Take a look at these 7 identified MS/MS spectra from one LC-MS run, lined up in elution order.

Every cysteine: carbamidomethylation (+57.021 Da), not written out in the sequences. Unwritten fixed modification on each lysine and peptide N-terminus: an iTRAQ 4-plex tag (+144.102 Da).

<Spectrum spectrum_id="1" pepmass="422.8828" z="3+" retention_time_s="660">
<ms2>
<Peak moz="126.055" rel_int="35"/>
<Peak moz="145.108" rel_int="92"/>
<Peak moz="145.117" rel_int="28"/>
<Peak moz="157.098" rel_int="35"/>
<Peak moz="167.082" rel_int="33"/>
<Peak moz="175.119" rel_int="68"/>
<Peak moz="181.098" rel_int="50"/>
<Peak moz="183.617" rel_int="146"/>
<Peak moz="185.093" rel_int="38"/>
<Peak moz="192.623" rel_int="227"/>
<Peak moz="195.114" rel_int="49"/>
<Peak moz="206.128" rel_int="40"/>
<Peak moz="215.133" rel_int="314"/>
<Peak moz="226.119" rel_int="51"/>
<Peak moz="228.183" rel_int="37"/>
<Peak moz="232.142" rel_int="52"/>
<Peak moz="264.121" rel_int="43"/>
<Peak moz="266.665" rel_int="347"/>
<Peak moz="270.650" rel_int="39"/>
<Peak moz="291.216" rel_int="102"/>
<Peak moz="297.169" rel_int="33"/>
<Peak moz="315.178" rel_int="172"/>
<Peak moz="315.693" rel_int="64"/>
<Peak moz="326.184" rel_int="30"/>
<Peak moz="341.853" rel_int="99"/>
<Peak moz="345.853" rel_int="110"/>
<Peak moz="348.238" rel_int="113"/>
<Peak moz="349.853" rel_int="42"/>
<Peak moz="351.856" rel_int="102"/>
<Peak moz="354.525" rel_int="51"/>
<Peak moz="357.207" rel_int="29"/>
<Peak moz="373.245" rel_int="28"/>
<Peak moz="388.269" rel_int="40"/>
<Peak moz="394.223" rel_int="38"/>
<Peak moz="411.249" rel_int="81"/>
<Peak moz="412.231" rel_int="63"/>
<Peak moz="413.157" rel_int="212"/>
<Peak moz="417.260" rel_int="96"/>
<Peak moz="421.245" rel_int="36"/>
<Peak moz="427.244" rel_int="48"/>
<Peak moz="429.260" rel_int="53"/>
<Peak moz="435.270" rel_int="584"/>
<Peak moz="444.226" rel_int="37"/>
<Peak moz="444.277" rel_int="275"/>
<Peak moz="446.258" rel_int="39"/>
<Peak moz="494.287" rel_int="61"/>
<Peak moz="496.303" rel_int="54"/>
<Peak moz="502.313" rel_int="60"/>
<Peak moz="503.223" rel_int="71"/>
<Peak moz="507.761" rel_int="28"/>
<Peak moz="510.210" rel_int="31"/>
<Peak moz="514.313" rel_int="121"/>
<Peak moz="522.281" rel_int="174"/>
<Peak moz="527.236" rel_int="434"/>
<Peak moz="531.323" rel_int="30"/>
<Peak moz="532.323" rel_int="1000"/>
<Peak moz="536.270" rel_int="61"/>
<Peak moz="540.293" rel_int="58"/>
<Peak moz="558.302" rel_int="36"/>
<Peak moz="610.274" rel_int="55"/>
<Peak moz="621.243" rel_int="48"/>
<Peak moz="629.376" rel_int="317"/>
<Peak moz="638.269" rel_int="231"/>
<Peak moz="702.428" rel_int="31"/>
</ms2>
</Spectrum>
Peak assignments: internal PS-CO (157.098), internal PS-H2O (167.082), internal PS (185.093), internal PP (195.114), internal PQ (226.119), b1 (232.142), y4(2+) (266.665), y1 (291.216), b2-H3PO4 (315.178), y2 (348.238), b3-H3PO4 (412.231), b2 (413.157), y3-H2O (417.260), y3 (435.270), b3 (510.210), y4-H2O (514.313), y4 (532.323), b4-H3PO4 (540.293), a4 (610.274), b4-NH3 (621.243), y5 (629.376), b4 (638.269)
Rank 1: ST[+79.9663]PQPPSGK
ID confidence: fairly high, 95%
Modifications: phosphorylation on T2
Calculated mass: 1265.6261 Da
Cleavages seen: 8 of 8
From protein: General transcription factor IIF subunit 1 (GTF2F1, P35269)
Protein's organism: Homo sapiens
Neutral mass: 1265.627 Da

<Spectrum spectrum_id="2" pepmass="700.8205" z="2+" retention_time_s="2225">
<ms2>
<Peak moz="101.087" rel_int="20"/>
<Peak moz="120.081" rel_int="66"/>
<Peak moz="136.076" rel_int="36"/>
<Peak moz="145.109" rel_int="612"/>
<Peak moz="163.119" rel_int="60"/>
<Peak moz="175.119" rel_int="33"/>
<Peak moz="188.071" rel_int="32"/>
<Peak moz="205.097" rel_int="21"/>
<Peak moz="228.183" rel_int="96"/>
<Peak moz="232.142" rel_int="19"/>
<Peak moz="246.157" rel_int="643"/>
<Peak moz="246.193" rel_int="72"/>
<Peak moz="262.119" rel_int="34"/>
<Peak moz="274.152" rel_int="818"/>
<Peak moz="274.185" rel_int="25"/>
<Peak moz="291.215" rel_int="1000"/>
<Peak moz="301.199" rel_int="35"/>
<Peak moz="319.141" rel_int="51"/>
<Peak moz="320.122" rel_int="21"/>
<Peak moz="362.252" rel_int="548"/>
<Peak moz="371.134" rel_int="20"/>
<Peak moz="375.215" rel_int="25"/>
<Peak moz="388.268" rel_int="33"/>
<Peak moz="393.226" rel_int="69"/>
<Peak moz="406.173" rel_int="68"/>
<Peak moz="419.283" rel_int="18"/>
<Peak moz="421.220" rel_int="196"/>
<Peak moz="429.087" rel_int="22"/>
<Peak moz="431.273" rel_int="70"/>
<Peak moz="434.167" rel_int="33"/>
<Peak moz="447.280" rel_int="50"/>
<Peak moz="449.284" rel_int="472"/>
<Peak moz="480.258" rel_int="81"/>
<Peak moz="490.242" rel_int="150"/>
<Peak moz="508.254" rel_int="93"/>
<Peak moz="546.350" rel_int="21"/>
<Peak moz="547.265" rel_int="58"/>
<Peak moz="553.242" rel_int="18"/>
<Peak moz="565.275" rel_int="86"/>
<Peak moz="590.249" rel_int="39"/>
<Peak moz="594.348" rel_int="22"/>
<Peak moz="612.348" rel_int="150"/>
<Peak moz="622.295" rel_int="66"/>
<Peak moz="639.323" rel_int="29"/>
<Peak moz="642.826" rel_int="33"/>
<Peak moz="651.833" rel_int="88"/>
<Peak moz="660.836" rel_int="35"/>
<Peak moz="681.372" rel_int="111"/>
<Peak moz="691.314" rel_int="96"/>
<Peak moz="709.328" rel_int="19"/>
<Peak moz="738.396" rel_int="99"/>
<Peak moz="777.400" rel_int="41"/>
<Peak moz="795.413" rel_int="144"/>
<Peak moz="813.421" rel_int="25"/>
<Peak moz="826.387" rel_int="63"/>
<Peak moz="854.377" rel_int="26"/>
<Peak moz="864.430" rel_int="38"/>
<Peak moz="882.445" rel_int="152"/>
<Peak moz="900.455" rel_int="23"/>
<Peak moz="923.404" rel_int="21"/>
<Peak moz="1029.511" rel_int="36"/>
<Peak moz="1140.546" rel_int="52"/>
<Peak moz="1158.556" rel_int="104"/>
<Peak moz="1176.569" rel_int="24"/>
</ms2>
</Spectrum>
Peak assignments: imm F (120.081), imm Y (136.076), intact tag (145.109), a1 (246.157), b1 (274.152), y1-NH3 (274.185), y1 (291.215), y2 (362.252), a2 (393.226), b2 (421.220), y3-H2O (431.273), y3 (449.284), a3 (480.258), b3-H2O (490.242), b3 (508.254), b4-H2O (547.265), b4 (565.275), y4 (612.348), b5 (622.295), precursor-H3PO4(2+) (651.833), y5-H3PO4 (681.372), b6-H3PO4 (691.314), y6-H3PO4 (738.396), y7-H3PO4 (795.413), b7-H3PO4 (854.377), y8-H3PO4 (882.445), y9-H3PO4 (1029.511)
Rank 1: EFSGGS[+79.9663]YSAK
ID confidence: high, 98%
Modifications: phosphorylation on S6
Calculated mass: 1399.6264 Da
Cleavages seen: 9 of 9
From protein: Serine/threonine-protein kinase MRCK alpha (CDC42BPA, Q5VT25)
Protein's organism: Homo sapiens
Neutral mass: 1399.626 Da

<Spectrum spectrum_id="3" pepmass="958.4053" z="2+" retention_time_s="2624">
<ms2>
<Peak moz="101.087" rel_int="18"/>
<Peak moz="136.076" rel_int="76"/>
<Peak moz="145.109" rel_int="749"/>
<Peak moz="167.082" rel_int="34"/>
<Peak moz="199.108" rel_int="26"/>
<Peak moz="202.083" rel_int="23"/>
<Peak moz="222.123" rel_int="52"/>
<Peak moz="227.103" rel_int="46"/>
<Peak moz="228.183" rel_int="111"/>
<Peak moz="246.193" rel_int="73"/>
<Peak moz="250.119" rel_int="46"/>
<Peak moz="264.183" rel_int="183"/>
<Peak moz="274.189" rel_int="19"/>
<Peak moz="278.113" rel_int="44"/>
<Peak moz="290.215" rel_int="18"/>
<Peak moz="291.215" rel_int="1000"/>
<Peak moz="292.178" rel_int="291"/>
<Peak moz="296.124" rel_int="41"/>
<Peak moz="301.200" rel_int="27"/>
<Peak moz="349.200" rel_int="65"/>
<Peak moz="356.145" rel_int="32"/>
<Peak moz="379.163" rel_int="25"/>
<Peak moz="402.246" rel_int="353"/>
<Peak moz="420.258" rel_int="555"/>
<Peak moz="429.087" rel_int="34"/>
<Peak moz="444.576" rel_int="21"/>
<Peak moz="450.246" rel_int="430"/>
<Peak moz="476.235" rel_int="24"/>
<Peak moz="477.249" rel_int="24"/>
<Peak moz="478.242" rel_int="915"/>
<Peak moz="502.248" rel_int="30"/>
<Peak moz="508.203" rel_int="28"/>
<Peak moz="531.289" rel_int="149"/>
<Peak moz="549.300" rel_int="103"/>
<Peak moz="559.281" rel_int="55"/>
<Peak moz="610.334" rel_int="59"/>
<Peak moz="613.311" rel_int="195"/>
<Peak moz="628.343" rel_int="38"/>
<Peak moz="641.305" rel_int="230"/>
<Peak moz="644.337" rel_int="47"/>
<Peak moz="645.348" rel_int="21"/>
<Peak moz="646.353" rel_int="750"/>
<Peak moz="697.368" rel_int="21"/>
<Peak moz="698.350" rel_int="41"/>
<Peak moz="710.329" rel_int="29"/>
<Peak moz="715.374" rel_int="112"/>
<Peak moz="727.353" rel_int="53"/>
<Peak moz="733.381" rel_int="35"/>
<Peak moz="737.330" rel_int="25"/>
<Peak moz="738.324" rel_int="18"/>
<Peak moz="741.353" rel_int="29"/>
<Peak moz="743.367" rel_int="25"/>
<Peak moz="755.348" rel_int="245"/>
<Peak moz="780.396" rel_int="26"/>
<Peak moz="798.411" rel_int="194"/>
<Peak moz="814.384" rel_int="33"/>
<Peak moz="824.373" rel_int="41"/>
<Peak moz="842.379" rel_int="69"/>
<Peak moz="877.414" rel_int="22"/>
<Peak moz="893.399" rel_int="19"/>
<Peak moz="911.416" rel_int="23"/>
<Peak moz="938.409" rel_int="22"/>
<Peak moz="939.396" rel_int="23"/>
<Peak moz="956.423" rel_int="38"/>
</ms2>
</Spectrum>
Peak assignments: imm Y (136.076), intact tag (145.109), internal PE-CO (199.108), internal NS (202.083), internal PE (227.103), internal YN-CO (250.119), a1 (264.183), y1-NH3 (274.189), internal YN (278.113), y1 (291.215), b1 (292.178), b2 (349.200), internal PEE (356.145), y2-H2O (402.246), y2 (420.258), internal NM[+15.9949]S[+79.9663] (429.087), a3 (450.246), b3 (478.242), y3-H2O (531.289), y3 (549.300), a4 (613.311), y4-H2O (628.343), b4 (641.305), y4 (646.353), y5-H3PO4 (715.374), a5 (727.353), b5-H2O (737.330), b5-NH3 (738.324), b5 (755.348), a6 (814.384), b6-H2O (824.373), b6 (842.379), b7-H2O (938.409), b7-NH3 (939.396), b7 (956.423)
Rank 1: FGEYNSNM[+15.9949]S[+79.9663]PEEK
ID confidence: high, 99%
Modifications: oxidation on M8 and phosphorylation on S9
Calculated mass: 1914.7950 Da
Cleavages seen: 11 of 12
From protein: Nucleolar protein 14 (NOP14, P78316)
Protein's organism: Homo sapiens
Neutral mass: 1914.796 Da

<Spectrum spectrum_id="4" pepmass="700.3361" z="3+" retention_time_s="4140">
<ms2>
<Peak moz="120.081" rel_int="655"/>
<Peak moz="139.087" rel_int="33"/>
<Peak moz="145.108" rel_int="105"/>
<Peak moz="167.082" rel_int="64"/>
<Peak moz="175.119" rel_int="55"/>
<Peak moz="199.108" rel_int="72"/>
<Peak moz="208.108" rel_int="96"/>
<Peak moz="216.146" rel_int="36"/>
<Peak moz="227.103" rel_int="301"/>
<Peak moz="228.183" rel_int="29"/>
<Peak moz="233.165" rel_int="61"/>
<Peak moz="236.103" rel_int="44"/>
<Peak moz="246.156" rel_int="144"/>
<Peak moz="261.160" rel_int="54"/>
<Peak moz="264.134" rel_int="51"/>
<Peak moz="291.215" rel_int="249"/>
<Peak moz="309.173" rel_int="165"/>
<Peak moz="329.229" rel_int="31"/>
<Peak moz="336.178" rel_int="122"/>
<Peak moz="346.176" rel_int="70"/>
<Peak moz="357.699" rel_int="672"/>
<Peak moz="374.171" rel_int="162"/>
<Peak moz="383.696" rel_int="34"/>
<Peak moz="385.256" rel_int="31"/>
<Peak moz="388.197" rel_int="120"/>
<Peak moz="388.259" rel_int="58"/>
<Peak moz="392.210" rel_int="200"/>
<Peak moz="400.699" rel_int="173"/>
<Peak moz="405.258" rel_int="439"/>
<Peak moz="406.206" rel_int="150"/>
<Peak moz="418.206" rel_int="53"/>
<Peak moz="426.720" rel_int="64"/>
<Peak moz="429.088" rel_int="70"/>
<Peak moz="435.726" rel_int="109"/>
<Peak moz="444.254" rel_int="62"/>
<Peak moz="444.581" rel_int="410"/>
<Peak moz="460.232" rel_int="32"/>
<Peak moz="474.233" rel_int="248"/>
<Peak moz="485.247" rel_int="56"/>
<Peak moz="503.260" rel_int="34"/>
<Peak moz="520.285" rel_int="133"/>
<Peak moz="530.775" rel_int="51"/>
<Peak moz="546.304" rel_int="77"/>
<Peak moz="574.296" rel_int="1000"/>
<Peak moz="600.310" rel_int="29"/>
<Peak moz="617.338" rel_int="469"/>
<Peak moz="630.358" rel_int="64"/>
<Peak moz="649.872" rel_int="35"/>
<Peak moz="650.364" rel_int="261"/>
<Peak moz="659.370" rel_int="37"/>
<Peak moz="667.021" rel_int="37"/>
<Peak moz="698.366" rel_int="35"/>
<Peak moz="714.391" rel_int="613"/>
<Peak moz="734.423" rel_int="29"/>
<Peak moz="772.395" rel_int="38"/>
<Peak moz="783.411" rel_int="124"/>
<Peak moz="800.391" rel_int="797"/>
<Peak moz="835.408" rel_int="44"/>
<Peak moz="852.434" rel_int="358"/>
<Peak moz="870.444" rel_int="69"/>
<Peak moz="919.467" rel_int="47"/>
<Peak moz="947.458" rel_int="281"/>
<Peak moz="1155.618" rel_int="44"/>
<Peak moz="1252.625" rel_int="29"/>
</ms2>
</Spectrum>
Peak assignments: imm F (120.081), intact tag (145.108), internal PE-CO (199.108), internal PE (227.103), internal FL-CO (233.165), internal FL (261.160), y1 (291.215), y4(2+) (309.173), y5(2+) (357.699), internal PEF (374.171), b3-H2O (388.197), y6-H3PO4(2+) (392.210), y2 (405.258), b3 (406.206), y7-H3PO4(2+) (435.726), b4-H2O (485.247), b4 (503.260), y3 (520.285), a5 (546.304), b5 (574.296), y4-NH3 (600.310), y4 (617.338), y5 (714.391), a7 (772.395), y6-H3PO4 (783.411), b7 (800.391), y7-H3PO4 (870.444), a8 (919.467), b8 (947.458)
Rank 1: SSSPAPEFLASS[+79.9663]PPDNK
ID confidence: high, 98%
Modifications: phosphorylation on S12
Calculated mass: 2097.9864 Da
Cleavages seen: 10 of 16
From protein: FERM, ARHGEF and pleckstrin domain-containing protein 1 (FARP1, Q9Y4F1)
Protein's organism: Homo sapiens
Neutral mass: 2097.986 Da

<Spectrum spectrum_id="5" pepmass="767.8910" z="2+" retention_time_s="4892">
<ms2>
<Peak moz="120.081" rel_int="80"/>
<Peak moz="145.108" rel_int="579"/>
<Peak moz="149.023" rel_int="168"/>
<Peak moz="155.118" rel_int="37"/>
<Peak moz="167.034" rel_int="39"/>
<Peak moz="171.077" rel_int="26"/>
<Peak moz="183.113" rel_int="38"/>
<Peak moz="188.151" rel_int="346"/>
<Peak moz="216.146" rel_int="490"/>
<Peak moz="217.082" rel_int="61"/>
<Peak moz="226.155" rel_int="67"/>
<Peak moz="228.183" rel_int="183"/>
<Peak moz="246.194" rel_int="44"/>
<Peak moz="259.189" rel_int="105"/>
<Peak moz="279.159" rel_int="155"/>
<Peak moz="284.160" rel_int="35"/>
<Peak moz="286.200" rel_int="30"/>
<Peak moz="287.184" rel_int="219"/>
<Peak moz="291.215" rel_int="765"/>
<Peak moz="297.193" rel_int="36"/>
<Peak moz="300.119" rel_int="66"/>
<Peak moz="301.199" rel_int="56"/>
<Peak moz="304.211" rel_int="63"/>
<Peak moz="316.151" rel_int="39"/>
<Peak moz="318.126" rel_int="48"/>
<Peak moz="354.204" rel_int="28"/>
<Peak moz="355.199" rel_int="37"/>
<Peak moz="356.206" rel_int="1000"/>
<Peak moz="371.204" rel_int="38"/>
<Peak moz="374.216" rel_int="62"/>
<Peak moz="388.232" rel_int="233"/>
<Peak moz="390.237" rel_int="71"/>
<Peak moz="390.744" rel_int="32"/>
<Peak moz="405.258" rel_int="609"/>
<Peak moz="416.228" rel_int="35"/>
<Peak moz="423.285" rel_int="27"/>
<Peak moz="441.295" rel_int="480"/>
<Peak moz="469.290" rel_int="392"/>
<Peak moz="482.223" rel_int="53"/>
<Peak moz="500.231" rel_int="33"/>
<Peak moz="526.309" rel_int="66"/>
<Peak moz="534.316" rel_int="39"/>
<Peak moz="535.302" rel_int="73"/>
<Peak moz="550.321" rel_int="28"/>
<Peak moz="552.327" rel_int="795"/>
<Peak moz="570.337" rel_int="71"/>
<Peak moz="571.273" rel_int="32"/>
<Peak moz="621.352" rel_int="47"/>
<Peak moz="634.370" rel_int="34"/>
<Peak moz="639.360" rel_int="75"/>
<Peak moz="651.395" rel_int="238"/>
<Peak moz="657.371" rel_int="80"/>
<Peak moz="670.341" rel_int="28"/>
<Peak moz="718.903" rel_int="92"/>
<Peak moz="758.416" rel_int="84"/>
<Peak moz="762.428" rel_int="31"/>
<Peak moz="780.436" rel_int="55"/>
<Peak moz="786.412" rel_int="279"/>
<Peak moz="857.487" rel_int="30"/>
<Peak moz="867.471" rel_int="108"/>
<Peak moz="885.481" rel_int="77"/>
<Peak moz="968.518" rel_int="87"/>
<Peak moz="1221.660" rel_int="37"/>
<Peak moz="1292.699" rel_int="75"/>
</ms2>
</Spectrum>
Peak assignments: imm F (120.081), intact tag (145.108), a1 (188.151), b1 (216.146), internal SE (217.082), a2 (259.189), b2 (287.184), y1 (291.215), internal SEV (316.151), b3-H3PO4 (356.206), y2-NH3 (388.232), y2 (405.258), b4-H3PO4 (469.290), y3-H2O (534.316), y3-NH3 (535.302), y3 (552.327), b5-H3PO4 (570.337), y4-NH3 (634.370), y4 (651.395), b6-H3PO4 (657.371), precursor-H3PO4(2+) (718.903), y5-H2O (762.428), y5 (780.436), b7-H3PO4 (786.412), y6 (867.471), b8-H3PO4 (885.481), y7 (968.518), y10-H3PO4 (1221.660)
Rank 1: AAS[+79.9663]ITSEVFNK
ID confidence: high, 98%
Modifications: phosphorylation on S3
Calculated mass: 1533.7684 Da
Cleavages seen: 9 of 10
From protein: FACT complex subunit SPT16 (SUPT16H, Q9Y5B9)
Protein's organism: Homo sapiens
Neutral mass: 1533.767 Da

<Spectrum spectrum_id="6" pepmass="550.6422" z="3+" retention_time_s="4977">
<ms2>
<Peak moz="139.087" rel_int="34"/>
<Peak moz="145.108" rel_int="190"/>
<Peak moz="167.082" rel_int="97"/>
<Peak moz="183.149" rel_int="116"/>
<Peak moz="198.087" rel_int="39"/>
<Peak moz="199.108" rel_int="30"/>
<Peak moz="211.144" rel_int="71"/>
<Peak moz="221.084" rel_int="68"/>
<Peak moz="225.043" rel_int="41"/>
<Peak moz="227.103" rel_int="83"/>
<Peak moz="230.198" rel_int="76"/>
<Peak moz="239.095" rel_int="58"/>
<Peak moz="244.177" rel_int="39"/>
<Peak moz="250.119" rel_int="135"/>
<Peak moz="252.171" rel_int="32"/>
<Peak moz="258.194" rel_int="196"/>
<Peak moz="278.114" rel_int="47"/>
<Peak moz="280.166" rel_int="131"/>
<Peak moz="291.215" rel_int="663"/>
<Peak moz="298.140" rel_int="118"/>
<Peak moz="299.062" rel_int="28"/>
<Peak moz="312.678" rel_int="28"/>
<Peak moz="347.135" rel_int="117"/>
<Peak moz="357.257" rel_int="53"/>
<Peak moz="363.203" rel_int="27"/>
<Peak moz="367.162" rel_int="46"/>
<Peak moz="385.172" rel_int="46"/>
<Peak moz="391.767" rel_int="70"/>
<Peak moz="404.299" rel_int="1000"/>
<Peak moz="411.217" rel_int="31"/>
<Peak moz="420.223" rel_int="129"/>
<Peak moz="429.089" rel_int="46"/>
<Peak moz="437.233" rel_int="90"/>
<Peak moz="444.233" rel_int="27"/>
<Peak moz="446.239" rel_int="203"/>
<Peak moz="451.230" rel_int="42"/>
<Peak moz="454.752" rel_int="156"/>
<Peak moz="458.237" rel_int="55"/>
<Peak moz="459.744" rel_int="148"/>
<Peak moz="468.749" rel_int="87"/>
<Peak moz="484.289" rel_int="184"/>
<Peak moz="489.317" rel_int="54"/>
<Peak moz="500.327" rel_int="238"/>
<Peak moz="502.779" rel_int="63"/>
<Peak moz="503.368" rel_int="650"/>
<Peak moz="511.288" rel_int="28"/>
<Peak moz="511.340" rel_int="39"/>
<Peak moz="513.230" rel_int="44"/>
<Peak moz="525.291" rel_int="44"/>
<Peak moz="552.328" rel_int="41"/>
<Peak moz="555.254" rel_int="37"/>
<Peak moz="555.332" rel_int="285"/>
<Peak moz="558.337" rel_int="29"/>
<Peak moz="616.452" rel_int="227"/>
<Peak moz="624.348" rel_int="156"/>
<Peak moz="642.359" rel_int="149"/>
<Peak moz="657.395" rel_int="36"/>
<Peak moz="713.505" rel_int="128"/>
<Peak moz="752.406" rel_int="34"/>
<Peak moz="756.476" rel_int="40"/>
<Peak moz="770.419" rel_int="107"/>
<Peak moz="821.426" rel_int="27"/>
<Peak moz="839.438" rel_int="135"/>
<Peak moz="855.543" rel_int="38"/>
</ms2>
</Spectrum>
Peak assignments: intact tag (145.108), internal PL-CO (183.149), internal PE-CO (199.108), internal PL (211.144), internal PE (227.103), a1 (230.198), b1 (258.194), y1 (291.215), internal PEA (298.140), y5(2+) (357.257), internal PEAS (385.172), y6-H3PO4(2+) (391.767), y2 (404.299), b3 (484.289), y3 (503.368), internal PEASQ (513.230), b4 (555.332), y4 (616.452), b5-H2O (624.348), b5 (642.359), y5 (713.505), b6-H2O (752.406), b6 (770.419), b7-H3PO4 (839.438)
Rank 1: LPEASQS[+79.9663]PLVLK
ID confidence: high, 99%
Modifications: phosphorylation on S7
Calculated mass: 1648.9045 Da
Cleavages seen: 10 of 11
From protein: Metastasis-associated protein MTA1 (MTA1, Q13330)
Protein's organism: Homo sapiens
Neutral mass: 1648.905 Da

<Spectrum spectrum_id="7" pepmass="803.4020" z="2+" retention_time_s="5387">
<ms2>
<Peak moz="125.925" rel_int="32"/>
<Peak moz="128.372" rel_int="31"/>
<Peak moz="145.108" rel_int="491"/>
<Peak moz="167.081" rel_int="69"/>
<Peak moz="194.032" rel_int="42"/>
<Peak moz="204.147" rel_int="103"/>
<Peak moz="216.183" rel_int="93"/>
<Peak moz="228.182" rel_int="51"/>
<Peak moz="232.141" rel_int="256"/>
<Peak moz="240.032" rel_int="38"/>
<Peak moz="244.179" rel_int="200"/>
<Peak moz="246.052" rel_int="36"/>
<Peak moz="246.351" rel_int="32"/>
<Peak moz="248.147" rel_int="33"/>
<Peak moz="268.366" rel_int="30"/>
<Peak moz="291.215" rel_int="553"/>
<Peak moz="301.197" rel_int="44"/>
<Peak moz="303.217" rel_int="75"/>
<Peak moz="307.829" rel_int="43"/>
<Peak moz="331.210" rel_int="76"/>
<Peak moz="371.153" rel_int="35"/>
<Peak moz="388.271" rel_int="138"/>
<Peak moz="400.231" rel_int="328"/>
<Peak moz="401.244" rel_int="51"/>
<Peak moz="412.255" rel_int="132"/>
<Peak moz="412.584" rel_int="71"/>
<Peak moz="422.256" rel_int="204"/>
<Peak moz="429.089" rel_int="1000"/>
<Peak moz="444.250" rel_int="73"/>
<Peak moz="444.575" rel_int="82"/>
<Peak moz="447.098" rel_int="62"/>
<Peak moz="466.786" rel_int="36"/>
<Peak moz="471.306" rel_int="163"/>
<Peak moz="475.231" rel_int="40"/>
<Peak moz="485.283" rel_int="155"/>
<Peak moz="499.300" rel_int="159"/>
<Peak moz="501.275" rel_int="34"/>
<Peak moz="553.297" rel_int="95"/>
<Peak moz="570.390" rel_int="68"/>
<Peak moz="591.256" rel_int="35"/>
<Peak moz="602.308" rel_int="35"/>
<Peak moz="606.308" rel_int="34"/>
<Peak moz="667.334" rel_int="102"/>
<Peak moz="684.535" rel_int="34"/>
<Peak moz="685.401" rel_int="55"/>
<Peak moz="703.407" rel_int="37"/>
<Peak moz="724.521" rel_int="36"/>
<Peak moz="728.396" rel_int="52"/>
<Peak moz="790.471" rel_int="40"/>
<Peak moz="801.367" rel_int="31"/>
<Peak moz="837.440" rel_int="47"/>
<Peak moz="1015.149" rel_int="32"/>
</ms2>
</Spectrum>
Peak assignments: intact tag (145.108), a1 (204.147), b1 (232.141), y1 (291.215), a2 (303.217), b2 (331.210), b3-H3PO4 (400.231), y2 (422.256), b4-H3PO4 (499.300), y3 (553.297), y4 (667.334), b7-H3PO4 (728.396), y6 (837.440)
Rank 1: SVS[+79.9663]VATGLNMMK
ID confidence: fairly high, 95%
Modifications: phosphorylation on S3
Calculated mass: 1604.7911 Da
Cleavages seen: 7 of 11
From protein: BAR/IMD domain-containing adapter protein 2-like 1 (BAIAP2L1, Q9UHR4)
Protein's organism: Homo sapiens
Neutral mass: 1604.789 Da

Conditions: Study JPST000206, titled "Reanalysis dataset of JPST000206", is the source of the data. The sample is from Homo sapiens. Quantitative phosphoproteomics comparing a metastatic clone of the colorectal cancer cell line HCT116 with its non-metastatic parent clone. Recorded for this sample: strain: HCT116; material: cells; extract: IMAC phosphopeptide enrichment; itraq mix: metastatic clone (116, 117) and non-metastatic parent clone (114, 115). The sample was digested using trypsin. Run on LTQ Orbitrap Velos.